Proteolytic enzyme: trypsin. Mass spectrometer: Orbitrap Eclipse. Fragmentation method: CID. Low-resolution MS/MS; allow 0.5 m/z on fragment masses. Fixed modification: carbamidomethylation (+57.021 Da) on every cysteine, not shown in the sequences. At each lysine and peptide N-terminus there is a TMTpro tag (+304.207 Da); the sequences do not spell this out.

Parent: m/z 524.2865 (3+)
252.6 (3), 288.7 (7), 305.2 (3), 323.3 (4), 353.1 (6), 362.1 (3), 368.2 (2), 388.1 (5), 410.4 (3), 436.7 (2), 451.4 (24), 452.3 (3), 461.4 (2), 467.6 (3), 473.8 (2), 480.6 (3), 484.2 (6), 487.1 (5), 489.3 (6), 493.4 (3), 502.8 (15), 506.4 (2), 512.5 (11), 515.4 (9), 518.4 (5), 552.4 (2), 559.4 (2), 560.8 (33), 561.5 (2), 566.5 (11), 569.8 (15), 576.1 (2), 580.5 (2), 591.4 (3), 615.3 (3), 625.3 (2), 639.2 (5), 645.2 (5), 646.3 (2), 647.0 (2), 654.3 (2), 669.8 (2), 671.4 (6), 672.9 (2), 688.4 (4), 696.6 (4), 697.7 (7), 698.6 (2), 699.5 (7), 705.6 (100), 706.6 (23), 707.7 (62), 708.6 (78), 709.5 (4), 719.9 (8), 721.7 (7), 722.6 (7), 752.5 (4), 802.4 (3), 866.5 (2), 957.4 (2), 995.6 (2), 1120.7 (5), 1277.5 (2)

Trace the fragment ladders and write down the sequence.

The precursor m/z of 524.2865 at charge 3+ translates to a neutral mass of 1569.838 Da.

y series, reading in from the C-terminus, initial value water plus a proton (19.018):
y1 451.4: +432.4 = K(+304.21)
y2 566.5: +115.1 = D
y3 752.5: +186.0 = W
y4 866.5: +114.0 = N
y5 995.6: +129.1 = E
Last y ion to MH+: 575.2 = a gap consistent with D + R, after taking off the terminal +304.21

Stepping through the b ions from the N-terminus, beginning from a proton (1.007):
b1 461.4: +460.4 = R with the terminal +304.21
b3 705.6: +244.2 = a gap consistent with D + E, or F + P, or L/I + M, or M(+15.99) + P
b? 1120.7: +415.1 = unidentified residues
Last b -> MH+ - H2O (whole peptide): 432.1 = K(+304.21)

Across the two ladders, b 461.4 to the complement of y 995.6: 114.9 = D

The matching sequence is RDENWDK, which has a calculated mass of 1569.840 Da.

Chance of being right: 0.99
Fragment assignments:
410.4  b4^2
451.4  y1
452.3  y1 iso1
461.4  b1
560.8  b6^2
566.5  y2
705.6  b3
706.6  b3 iso1
752.5  y3
866.5  y4
995.6  y5
1120.7  b6